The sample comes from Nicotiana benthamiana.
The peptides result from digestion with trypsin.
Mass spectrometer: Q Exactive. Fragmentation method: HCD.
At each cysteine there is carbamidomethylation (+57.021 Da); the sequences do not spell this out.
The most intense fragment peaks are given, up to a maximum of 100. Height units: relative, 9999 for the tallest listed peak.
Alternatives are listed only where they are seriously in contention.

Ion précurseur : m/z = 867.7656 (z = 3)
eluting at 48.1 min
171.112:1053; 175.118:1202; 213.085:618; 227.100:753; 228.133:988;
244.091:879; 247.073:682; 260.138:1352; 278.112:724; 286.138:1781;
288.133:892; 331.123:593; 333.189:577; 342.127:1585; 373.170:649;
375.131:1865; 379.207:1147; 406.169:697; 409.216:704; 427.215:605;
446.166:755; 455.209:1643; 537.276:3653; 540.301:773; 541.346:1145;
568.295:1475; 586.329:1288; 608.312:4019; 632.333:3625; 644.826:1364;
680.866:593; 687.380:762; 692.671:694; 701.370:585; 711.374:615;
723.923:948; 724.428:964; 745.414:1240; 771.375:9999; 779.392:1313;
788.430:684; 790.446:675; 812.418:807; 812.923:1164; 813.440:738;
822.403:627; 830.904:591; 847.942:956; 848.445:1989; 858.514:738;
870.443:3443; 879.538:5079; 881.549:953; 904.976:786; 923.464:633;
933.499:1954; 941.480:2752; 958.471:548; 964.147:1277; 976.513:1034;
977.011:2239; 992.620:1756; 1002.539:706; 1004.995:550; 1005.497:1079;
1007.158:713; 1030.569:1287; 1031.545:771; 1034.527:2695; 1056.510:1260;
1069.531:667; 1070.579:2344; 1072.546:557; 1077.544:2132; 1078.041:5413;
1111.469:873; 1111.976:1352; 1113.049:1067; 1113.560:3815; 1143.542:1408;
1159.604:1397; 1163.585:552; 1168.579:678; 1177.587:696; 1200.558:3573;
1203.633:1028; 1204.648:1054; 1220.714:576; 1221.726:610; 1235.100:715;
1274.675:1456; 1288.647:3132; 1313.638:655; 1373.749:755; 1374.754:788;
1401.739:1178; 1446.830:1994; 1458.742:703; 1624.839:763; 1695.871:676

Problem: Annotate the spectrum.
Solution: {"y(1) +R": 175.12, "y(3) +SF": 409.22, "y(5) +GA": 537.28, "y(6) +A": 608.31, "y(7) +Y": 771.38, "y(8) +V": 870.44, "y(9) +A": 941.48, "y(10) +D": 1056.51, "y(11) +S": 1143.54, "y(12) +G": 1200.56, "y(13) +L": 1313.64, "b(2) +YN": 278.11, "b(3) +Q": 406.17, "b(5) +LL": 632.33, "b(6) +R": 788.43, "b(8) +IE": 1030.57, "b(9) +E": 1159.60, "b(10) +E": 1288.65, "b(10)^2": 644.83, "b(11) +L": 1401.74, "b(11)^2": 701.37, "b(12) +G": 1458.74, "b(14)^2 +SD": 830.90, "y(5)-H2O^2": 260.14, "y(8)-NH3^2": 427.22, "y(9)-H2O": 923.46, "b(14)-NH3^2": 822.40, "int. DAV": 286.14, "int. GSDA": 331.12, "int. LGSD": 373.17}

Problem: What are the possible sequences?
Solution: YNQLLRIEEELGSDAVYAGASFR (high, 99%)

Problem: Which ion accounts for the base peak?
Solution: The peak at m/z 771.375 is y(7): the last 7 residues (YAGASFR), charge 1+.

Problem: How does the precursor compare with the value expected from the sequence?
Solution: The theoretical m/z is 867.7696, which gives an error of -4.7 ppm.

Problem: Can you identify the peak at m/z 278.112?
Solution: m/z 278.112: b(2), the first 2 residues (YN), charge 1+.

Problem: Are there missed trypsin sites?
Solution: 1 altogether: after R6.